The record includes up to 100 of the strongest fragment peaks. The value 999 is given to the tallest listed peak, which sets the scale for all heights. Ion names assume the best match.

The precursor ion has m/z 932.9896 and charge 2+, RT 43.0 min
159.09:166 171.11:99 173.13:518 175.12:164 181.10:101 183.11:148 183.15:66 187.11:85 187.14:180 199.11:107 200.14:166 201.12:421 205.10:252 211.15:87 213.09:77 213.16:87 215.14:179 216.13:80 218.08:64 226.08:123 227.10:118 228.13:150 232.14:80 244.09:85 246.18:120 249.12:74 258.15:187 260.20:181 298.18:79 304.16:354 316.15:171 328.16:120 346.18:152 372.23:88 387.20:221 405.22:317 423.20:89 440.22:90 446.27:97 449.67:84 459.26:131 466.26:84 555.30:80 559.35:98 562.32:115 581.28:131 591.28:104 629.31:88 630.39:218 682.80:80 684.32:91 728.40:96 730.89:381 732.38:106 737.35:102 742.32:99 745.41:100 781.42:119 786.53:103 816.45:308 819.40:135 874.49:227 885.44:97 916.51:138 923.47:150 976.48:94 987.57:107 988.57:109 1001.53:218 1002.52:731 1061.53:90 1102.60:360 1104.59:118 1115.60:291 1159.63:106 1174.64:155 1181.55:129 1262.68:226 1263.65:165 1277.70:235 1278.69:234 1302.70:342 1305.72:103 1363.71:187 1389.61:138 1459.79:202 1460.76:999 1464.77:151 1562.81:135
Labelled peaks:
1460.76	y13
1002.52	y9
730.89	y13²⁺
304.16	b3
405.22	b4
816.45	y7
1115.60	y10
205.10	b2
1262.68	y11
387.20	b4-H2O
630.39	y5
258.15	internal-GVT
1363.71	y12
260.20	y2
346.18	internal-PTF
916.51	b9-H2O
459.26	internal-PTFL
328.16	internal-PTF-H2O
781.42	y14²⁺
732.38	b7-H2O
745.41	y6
298.18	internal-VTP
Putative peptide: FGVTPTFLAN[+0.9840]ADQLEIK (confidence 98%)
Mods: deamidation on N10; Chemical formula: C86H133N19O27; Monoisotopic mass: 1863.9618 Da; Precursor mass error: +1.5 ppm; Explained intensity: 39%; Bond coverage: 11 of 16; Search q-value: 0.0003

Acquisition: The sample under study is from Nicotiana benthamiana. Sample conditions: material: leaf; treatment: biotin labelling; time: 2 h; extract: streptavidin enrichment of biotinylated proteins. Peptides were produced with trypsin as the protease. MS2 spectra: HCD, acquired on Q Exactive.